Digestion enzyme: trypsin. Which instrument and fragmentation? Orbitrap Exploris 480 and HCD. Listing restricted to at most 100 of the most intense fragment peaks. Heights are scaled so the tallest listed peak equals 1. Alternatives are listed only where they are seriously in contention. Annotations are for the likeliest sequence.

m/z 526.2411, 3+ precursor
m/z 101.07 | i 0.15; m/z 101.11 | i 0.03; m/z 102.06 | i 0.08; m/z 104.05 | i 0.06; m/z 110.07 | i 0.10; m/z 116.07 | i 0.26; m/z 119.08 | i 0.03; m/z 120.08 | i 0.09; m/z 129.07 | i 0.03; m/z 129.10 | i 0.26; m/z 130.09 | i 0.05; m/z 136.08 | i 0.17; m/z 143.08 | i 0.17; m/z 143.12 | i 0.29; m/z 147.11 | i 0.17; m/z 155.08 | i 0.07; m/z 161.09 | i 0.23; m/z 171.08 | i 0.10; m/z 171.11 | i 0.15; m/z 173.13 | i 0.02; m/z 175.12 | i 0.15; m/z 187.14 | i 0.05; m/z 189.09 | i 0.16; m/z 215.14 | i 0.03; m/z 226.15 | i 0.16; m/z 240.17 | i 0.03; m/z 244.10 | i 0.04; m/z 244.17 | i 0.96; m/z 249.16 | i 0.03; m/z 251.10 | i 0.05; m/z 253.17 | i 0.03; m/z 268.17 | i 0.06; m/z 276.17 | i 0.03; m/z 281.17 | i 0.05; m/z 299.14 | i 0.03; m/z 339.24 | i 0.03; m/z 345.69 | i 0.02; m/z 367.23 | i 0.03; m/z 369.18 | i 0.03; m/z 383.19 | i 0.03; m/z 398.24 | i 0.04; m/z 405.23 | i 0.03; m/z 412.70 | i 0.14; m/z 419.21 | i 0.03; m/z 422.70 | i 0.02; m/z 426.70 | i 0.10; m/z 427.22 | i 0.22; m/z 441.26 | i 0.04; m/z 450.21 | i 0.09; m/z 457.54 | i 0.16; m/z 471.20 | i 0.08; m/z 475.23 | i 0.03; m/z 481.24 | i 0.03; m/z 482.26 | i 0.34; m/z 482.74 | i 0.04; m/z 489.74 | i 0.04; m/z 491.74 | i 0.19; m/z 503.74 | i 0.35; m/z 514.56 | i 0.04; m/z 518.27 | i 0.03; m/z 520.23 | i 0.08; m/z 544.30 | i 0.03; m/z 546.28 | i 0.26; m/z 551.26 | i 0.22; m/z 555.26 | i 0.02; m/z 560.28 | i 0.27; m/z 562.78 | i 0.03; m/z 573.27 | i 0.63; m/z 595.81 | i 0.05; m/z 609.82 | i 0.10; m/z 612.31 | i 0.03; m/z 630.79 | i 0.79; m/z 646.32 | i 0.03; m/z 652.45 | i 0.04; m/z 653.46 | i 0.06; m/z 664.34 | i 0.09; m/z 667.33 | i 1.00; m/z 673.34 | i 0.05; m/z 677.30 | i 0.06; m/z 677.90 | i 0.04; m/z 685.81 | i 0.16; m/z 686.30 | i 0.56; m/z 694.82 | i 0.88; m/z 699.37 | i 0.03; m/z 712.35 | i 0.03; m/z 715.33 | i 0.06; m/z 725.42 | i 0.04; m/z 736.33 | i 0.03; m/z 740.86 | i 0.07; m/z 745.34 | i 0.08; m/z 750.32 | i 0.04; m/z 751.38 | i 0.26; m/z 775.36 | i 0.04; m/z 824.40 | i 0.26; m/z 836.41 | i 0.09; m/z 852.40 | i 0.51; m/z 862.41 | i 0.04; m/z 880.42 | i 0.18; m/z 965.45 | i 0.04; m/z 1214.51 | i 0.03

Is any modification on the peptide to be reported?
No.

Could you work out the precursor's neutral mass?
1575.701 Da, where the mass equals 3 times (m/z − 1.00728).

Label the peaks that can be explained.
{"y1 +R": 175.12, "y3 +VM": 405.23, "y4^2 +R": 281.17, "y5^2 +E": 345.69, "y6^2 +Y": 427.22, "y7^2 +E": 491.74, "y8^2 +Y": 573.27, "y9^2 +D": 630.79, "y10^2 +Q": 694.82, "y11^2 +T": 745.34, "b2 +ST": 189.09, "y4-NH3": 544.30, "y5-NH3": 673.34, "y6-NH3": 836.41, "y7-NH3": 965.45, "y7-H2O^2": 482.74, "y10-H2O^2": 685.81, "y10-NH3^2": 686.30, "y11-H2O^2": 736.33, "b2-H2O": 171.08, "b3-H2O": 299.14, "a2": 161.09, "parent-H2O^3": 520.23, "Q immonium": 101.07, "E immonium": 102.06, "M immonium": 104.05, "Y immonium": 136.08}

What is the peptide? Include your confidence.
STQDYEYERVMR
Certainty: 99%

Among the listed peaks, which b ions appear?
b2.

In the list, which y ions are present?
y1, y3, y4, y5, y6, y7, y8, y9, y10 and y11.

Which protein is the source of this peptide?
Phosphopantetheine adenylyltransferase (coaD, B2UMK0), residues 93 to 104.

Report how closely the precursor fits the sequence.
Calculated m/z 526.2402 implies an error of +1.7 ppm.